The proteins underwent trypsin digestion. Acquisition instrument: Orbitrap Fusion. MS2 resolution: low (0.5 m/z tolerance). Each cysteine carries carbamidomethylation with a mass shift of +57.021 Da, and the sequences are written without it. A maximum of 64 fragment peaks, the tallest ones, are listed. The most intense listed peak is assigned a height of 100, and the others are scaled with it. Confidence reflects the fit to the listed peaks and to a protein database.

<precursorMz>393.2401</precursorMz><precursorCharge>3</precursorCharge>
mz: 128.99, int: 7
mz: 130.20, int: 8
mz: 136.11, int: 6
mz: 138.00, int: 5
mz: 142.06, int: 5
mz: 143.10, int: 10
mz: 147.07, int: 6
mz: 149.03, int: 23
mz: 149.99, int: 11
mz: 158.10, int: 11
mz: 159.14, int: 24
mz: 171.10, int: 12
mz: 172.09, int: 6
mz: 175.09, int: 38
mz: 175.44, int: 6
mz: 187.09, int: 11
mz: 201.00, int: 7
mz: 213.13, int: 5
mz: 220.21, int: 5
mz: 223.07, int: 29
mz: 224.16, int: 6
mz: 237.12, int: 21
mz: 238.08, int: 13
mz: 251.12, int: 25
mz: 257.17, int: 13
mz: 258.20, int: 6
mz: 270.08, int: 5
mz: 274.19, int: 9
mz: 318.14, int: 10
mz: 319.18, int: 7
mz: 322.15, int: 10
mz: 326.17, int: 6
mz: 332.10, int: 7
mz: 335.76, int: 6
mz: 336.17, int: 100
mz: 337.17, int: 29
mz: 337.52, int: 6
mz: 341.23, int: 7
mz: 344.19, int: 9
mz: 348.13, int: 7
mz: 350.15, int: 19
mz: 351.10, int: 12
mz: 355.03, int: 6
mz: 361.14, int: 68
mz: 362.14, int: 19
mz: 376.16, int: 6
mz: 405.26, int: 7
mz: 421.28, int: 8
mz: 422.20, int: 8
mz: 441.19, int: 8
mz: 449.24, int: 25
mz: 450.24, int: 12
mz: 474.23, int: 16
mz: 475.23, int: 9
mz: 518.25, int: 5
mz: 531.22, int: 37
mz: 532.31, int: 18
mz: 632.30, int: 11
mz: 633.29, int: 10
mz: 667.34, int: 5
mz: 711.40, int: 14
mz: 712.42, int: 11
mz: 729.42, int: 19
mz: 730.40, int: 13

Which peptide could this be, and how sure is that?
VVHIPTGLSVR
Confidence in the match: 0.99

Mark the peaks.
y1 175.09; y2 274.19; y3 361.14; y4 474.23; y5 531.22; y6 632.30; y7 729.42; y8++ 422.20; b3 336.17; b4 449.24; y1-NH3 158.10; y7-H2O 711.40; b3-H2O 318.14; a2 171.10; a4 421.28; y2-NH3 or y5-H2O++ 257.17; y3 13C 362.14

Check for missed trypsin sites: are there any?
Zero missed sites.

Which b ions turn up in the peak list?
b3 and b4.

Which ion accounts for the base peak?
m/z 336.17 corresponds to b3, i.e. the first 3 residues (VVH), charge 1+.